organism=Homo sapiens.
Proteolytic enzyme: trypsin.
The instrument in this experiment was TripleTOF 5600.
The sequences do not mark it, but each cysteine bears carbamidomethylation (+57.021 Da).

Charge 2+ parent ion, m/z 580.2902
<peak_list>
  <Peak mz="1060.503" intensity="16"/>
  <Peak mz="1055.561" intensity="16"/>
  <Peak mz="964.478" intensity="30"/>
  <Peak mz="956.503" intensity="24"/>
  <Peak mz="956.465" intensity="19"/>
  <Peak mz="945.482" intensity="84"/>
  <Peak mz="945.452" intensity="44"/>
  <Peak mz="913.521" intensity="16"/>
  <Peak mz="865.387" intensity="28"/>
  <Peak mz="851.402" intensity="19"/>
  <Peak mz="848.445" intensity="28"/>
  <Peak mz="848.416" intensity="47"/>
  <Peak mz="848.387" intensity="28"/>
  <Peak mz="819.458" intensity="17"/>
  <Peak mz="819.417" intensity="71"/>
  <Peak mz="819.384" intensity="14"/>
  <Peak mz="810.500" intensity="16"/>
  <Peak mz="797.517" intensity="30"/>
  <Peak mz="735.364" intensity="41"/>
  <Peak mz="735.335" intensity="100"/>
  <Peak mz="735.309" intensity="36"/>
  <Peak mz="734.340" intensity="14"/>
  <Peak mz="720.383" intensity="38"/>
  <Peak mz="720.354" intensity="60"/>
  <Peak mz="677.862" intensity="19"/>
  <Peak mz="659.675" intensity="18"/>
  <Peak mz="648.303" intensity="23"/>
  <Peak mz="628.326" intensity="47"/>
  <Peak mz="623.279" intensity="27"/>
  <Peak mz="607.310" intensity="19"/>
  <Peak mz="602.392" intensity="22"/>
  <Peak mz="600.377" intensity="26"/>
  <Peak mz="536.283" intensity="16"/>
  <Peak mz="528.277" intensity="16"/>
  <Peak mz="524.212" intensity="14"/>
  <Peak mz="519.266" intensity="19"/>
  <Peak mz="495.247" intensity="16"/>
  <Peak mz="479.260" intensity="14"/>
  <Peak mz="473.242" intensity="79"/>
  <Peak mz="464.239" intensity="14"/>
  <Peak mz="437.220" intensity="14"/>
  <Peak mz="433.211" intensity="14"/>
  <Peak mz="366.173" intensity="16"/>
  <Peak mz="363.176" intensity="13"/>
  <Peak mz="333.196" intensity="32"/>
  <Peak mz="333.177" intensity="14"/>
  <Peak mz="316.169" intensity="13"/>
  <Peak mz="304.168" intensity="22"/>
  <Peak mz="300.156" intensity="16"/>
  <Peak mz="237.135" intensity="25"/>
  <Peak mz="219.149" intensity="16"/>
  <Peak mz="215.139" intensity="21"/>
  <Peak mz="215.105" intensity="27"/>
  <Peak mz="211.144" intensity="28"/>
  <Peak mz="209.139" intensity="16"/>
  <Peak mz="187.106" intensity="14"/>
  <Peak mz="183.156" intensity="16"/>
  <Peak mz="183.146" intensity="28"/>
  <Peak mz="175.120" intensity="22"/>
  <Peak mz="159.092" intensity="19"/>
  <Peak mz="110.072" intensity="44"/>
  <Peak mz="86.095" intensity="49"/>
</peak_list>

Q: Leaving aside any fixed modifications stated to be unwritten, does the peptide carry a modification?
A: Modifications to report: none.

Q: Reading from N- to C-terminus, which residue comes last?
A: K (lysine).

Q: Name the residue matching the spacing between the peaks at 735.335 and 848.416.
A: The gap amounts to 113.081; the matching residue is leucine or isoleucine (L/I) at residue mass 113.084.

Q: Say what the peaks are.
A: 333.196 = y2, 519.266 = y4, 648.303 = y5, 735.335 = y6, 848.416 = y7, 945.482 = y8, 473.242 = y8^2, 1060.503 = y9, 215.105 = b2, 316.169 = y2-17, 464.239 = y8-18^2, 187.106 = a2, 86.095 = immonium L/I, 159.092 = immonium W

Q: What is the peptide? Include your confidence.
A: VDPLSEEGWK (very likely, 90%)

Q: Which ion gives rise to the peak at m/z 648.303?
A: The signal at m/z 648.303 corresponds to y5, namely the last 5 residues (EEGWK), charge 1+.

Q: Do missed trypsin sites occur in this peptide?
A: The peptide contains none.

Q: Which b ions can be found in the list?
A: b2.

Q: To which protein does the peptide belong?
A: Histone deacetylase 7 (HDAC7, Q8WUI4), residues 864 to 873.